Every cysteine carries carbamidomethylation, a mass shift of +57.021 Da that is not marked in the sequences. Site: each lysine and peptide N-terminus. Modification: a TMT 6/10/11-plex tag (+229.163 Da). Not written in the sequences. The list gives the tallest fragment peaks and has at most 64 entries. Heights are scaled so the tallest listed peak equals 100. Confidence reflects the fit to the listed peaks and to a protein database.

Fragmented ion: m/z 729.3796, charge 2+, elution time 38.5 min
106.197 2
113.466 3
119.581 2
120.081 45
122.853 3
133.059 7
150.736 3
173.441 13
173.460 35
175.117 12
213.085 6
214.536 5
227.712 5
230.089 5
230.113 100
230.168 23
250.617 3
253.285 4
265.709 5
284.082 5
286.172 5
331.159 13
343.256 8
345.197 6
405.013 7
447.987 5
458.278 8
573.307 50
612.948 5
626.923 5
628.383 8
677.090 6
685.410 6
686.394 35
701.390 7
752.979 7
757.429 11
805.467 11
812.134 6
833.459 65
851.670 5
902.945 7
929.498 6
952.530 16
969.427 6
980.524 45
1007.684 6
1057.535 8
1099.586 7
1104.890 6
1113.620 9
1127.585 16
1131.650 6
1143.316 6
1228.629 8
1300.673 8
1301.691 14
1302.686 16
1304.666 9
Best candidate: LDDIFFFTPN, firm
Elemental formula: C68[13C]4H101N12[15N]O19
Theoretical neutral mass: 1456.7441 Da
Explained intensity: 60%
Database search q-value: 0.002
Cleavage: one end was not made by the enzyme
Order not fixed by the main ion series: none
Identified fragments: {"230.113": "y2", "833.459": "b5", "573.307": "b3", "120.081": "immonium F", "980.524": "b6", "686.394": "b4", "230.168": "tag ion", "1127.585": "b7", "952.530": "a6", "331.159": "y3", "805.467": "a5", "1228.629": "b8", "458.278": "b2", "343.256": "b1", "133.059": "y1", "213.085": "y2-NH3"}

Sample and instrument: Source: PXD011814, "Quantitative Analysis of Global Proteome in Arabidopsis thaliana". organism=Arabidopsis thaliana. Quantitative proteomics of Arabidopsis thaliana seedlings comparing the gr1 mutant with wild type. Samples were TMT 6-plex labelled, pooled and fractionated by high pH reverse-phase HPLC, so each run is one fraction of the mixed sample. Conditions of this sample: material: seedling. Proteolysis: trypsin. The measurements used Q Exactive as the mass spectrometer and HCD for fragmentation.